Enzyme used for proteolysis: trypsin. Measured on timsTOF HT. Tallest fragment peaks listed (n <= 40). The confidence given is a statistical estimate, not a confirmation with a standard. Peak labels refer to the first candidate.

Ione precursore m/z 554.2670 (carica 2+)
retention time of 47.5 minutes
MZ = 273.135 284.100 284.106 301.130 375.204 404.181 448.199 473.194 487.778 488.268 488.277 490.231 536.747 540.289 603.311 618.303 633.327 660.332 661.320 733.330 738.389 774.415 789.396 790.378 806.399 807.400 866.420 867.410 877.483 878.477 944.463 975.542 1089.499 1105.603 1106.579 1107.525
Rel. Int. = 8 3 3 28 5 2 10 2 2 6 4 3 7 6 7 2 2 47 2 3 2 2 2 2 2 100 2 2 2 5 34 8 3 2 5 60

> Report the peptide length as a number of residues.
9 residues.

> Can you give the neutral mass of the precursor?
1106.519 Da, from (m/z − 1.00728) × 2.

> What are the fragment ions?
- 375.204: y(3) +AER
- 490.231: y(4) +D
- 603.311: y(5) +L
- 660.332: y(6) +G
- 807.400: y(7) +F
- 944.463: y(8) +H
- 301.130: b(2) +YH
- 448.199: b(3) +F
- 618.303: b(5) +GL
- 733.330: b(6) +D
- 473.194: y(4)-17
- 789.396: y(7)-18
- 790.378: y(7)-17
- 273.135: a(2)
- 1107.525: prec

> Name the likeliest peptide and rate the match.
1. YHFGLDAER (confidence 99%)

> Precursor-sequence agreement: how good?
Theoretical m/z = 554.2645, thus error = +4.5 ppm.

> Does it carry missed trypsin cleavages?
Count: 0.